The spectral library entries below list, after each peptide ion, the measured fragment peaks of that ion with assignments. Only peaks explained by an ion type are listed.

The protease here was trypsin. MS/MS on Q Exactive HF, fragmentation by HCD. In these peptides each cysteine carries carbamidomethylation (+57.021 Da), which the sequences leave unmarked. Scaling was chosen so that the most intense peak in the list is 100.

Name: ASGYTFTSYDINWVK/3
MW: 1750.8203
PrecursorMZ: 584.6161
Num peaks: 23
120.08 20 Imm-F
129.10 17 y1-H2O
130.09 13 y1-NH3
131.08 44 a2
136.08 100 Imm-Y
141.07 13 b2-H2O
147.11 23 y1
159.08 28 b2
159.09 5 Imm-W
198.09 17 b3-H2O
216.10 4 b3
246.18 12 y2
290.11 3 SGY-H2O internal
304.13 8 GYT-H2O internal
308.12 3 SGY internal
322.14 6 GYT internal
563.29 5 y9++
636.82 6 y10++
687.34 12 y11++
768.87 3 y12++
797.38 6 y13++
1125.55 5 y9
1126.55 5 y9 13C
Certainty: 98%